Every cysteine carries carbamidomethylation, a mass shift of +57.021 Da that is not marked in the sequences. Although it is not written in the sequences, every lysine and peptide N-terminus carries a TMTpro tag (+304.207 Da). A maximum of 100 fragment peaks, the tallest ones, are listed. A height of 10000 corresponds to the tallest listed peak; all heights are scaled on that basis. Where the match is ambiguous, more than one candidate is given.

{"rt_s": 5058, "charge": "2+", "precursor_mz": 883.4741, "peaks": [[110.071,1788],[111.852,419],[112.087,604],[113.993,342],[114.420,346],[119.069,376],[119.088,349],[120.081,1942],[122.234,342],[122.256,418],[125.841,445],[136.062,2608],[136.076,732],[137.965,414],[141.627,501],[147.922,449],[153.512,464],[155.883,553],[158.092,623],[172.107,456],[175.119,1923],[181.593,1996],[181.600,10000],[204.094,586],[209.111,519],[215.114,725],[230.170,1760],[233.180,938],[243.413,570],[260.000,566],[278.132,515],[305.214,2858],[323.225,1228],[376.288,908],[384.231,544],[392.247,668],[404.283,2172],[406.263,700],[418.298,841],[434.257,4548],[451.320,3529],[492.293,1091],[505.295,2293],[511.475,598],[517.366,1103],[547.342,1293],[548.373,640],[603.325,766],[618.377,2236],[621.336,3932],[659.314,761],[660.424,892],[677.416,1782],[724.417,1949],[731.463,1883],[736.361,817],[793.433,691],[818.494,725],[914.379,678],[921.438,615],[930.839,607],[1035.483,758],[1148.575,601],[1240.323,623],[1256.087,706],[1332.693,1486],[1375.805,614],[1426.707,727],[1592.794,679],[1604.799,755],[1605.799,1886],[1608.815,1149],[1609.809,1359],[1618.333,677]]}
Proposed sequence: EALLNQGDEFLGR
Reliability: 99%
Formula: C71[13C]7H125N19[15N]2O25
Theoretical neutral mass: 1764.9331 Da
Explained intensity: 34%
Backbone bonds with an ion: 9 of 12
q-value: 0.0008
From protein: Cytochrome P450 2C44 (Cyp2c23, E9Q5K4)
Residues whose order the peaks leave open: Q6-G7, F10-G12
Peak annotations:
112.09,R-NH3 immonium
120.08,F immonium
158.09,y(1)-NH3
175.12,y(1)
215.11,y(2)-NH3
305.21,tag ion
406.26,a(1)
434.26,b(1)
492.29,y(4)
505.30,b(2)
603.33,y(5)-H2O
618.38,b(3)
621.34,y(5)
731.46,b(4)
736.36,y(6)
921.44,y(8)
1035.48,y(9)
1148.58,y(10)
1332.69,y(12)

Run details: Sample from Mus musculus. Conditions of this sample: material: liver; mixed channels: liver from 8 mouse strains (129S1/SvImJ, A/J, C57BL/6J, CAST/EiJ, NOD/ShiLtJ, NZO/HlLtJ, PWK/PhJ, WSB/EiJ). enzyme=trypsin. Tandem mass spectra were obtained on Orbitrap Eclipse by means of HCD fragmentation.